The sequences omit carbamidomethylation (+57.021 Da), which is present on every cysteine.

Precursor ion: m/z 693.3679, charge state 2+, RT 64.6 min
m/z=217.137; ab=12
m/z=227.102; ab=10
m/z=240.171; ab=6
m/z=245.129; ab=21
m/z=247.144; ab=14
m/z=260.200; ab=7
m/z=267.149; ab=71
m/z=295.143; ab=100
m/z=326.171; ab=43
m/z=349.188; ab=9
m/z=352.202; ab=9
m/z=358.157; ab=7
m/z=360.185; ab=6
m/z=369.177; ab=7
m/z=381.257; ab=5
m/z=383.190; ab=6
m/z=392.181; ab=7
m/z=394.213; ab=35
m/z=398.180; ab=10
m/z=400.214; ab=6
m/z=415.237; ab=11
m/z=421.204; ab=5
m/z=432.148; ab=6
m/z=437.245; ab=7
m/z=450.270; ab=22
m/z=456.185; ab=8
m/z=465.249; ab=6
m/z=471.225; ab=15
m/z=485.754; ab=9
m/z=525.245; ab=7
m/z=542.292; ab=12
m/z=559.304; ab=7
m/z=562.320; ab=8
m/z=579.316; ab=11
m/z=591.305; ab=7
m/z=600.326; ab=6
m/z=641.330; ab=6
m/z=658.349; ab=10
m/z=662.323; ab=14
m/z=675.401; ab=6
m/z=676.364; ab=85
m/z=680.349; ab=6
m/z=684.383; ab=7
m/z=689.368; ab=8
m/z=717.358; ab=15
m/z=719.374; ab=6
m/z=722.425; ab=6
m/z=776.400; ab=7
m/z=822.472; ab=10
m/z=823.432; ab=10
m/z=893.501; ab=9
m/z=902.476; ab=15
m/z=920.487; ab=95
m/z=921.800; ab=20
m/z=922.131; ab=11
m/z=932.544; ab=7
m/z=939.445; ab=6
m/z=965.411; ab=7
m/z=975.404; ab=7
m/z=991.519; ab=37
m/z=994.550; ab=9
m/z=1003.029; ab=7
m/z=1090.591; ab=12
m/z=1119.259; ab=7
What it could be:
  DIYTAFISQVTK - high
Modifications: none
Formula: C64H100N14O20
Intensity explained: 6%
Bond coverage: 6 of 11
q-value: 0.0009
Neutral mass: 1384.721 Da
Stretches of unproven order: D1-I2, S8-K12
Assigned peaks: [(392.181, "b3"), (562.320, "y5"), (579.316, "y10^2+"), (675.401, "y6"), (822.472, "y7"), (893.501, "y8"), (994.550, "y9")]

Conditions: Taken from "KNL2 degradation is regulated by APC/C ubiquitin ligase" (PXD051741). Sample species: Arabidopsis thaliana. Experimental condition: extract: IgG bead affinity purification, in-gel tryptic digest. Digestion: trypsin. Instrument of acquisition: maXis.